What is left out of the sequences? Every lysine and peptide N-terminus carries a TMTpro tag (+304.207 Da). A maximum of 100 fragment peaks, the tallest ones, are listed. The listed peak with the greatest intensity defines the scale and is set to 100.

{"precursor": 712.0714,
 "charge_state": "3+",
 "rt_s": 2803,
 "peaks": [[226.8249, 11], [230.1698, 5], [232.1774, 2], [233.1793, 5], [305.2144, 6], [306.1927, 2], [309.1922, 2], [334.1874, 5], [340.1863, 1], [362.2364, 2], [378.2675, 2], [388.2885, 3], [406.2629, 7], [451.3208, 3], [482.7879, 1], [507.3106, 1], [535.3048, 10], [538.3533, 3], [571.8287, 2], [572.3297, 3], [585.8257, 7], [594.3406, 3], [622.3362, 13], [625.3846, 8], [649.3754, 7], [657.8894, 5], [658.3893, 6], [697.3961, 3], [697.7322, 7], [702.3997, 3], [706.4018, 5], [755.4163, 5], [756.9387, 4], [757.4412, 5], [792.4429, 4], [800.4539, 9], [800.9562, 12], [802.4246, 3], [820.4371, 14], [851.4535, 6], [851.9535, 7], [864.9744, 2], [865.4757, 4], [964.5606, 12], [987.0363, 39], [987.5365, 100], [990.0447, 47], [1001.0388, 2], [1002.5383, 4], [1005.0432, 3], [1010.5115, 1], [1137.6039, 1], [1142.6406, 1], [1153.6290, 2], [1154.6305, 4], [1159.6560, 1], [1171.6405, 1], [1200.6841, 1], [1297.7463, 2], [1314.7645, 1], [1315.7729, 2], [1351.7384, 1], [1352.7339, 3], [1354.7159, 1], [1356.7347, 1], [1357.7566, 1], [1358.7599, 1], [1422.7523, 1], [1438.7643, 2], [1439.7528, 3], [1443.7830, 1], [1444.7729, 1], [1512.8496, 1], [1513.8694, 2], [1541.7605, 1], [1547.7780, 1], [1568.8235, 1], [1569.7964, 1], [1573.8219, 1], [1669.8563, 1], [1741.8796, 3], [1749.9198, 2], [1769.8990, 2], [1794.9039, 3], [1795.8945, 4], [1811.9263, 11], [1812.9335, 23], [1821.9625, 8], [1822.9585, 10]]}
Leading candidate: TESPTPPRPLESSK (confident)
Modifications: only the fixed ones; Calculated mass: 2133.1927 Da; Mass error: -0.1 ppm; Cleavages seen: 8 of 13; Protein's organism: Bdellovibrio bacteriovorus; Order not fixed by the main ion series: P4-T5, P6-R8, P9-E11
Ion assignments:
- intact tag, 305.21
- internal PLE, 340.19
- a1, 378.27
- b1, 406.26
- y1, 451.32
- y6++, 482.79
- a2, 507.31
- b2, 535.30
- y2, 538.35
- b8++, 585.83
- a3, 594.34
- b3, 622.34
- y3, 625.38
- y9-NH3++, 649.38
- y9++, 657.89
- y9++ 13C, 658.39
- precursor-NH3+++, 706.40
- b11++, 755.42
- y11++, 756.94
- y11++ 13C, 757.44
- a5, 792.44
- y12++, 800.45
- y12++ 13C, 800.96
- b5-H2O, 802.42
- b5, 820.44
- y13++, 864.97
- y6, 964.56
- b8-NH3, 1153.63
- y8-NH3, 1200.68
- y9-NH3, 1297.75
- y9, 1314.76
- y9 13C, 1315.77

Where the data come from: Sample source (organism): Bdellovibrio bacteriovorus HD100. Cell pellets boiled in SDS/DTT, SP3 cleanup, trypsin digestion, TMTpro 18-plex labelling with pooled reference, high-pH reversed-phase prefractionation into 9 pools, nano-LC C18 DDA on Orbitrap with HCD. Conditions of this sample: strain: HD100 and K-12 MG1655; material: cell pellet; genotype: wild type; medium: Ca/HEPES buffer. Proteolysis was carried out with trypsin. The instrument was Orbitrap Fusion Lumos.